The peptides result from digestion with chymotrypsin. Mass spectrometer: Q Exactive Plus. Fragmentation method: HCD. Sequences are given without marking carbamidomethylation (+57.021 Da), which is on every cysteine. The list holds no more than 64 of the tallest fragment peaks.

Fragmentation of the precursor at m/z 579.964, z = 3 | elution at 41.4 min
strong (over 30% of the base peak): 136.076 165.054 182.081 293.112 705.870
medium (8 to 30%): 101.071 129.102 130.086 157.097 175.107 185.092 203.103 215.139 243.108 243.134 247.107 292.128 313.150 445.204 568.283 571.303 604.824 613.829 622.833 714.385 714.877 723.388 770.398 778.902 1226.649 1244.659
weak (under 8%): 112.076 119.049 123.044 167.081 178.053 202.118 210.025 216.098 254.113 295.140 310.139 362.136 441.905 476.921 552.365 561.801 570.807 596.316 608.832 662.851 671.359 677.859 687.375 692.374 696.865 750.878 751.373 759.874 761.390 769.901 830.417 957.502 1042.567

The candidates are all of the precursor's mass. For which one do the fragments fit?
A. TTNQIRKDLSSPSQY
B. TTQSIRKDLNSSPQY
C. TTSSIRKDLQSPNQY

Answer A: TTNQIRKDLSSPSQY. b and y ions matched in the spectrum: 11 for A, 8 for B and 5 for C.

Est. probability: 99%
Fragment assignments: 182.081 y1, 310.139 y2, 203.103 b2, 445.204 b4, 714.385 b6, 957.502 b8, 1244.659 b11, 622.833 b11(2+), 671.359 b12(2+), 714.877 b13(2+), 778.902 b14(2+), 292.128 y2-H2O, 293.112 y2-NH3, 759.874 y13-NH3(2+), 185.092 b2-H2O, 570.807 b10-NH3(2+), 1226.649 b11-H2O, 613.829 b11-H2O(2+), 662.851 b12-NH3(2+), 705.870 b13-H2O(2+), 769.901 b14-H2O(2+), 770.398 b14-NH3(2+), 175.107 a2, 216.098 int(TN), 243.108 int(NQ), 295.140 int(PSQ-H2O), 313.150 int(PSQ), 101.071 imm. Q, 136.076 imm. Y